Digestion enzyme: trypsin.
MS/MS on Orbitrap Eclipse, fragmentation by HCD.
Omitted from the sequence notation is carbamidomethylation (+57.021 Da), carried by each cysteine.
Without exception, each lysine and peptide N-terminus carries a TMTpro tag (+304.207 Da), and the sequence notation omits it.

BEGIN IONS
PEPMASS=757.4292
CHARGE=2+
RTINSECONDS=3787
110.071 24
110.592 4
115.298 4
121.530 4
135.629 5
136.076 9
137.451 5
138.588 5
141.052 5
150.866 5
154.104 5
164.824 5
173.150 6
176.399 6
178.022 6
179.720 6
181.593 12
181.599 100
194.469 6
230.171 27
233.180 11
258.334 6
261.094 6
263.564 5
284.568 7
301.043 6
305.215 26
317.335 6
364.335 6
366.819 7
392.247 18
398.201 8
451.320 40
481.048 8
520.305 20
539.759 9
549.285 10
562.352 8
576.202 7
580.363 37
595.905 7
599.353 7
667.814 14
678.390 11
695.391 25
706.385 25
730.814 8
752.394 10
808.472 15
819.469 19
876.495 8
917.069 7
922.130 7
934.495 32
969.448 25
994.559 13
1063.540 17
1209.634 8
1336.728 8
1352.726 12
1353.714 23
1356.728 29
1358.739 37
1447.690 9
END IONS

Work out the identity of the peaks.
451.32: y1 +K
580.36: y2 +E
695.39: y3 +S[Formyl]
808.47: y4 +L
994.56: y5 +W
392.25: b1 +S
520.31: b2 +Q
706.39: b3 +W
819.47: b4 +L
934.50: b5 +S[Formyl]
1063.54: b6 +E
562.35: y2-H2O
678.39: a3
305.22: cleaved tag

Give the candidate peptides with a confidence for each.
SQWLS[Formyl]EK, probability 0.90

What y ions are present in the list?
y1, y2, y3, y4 and y5.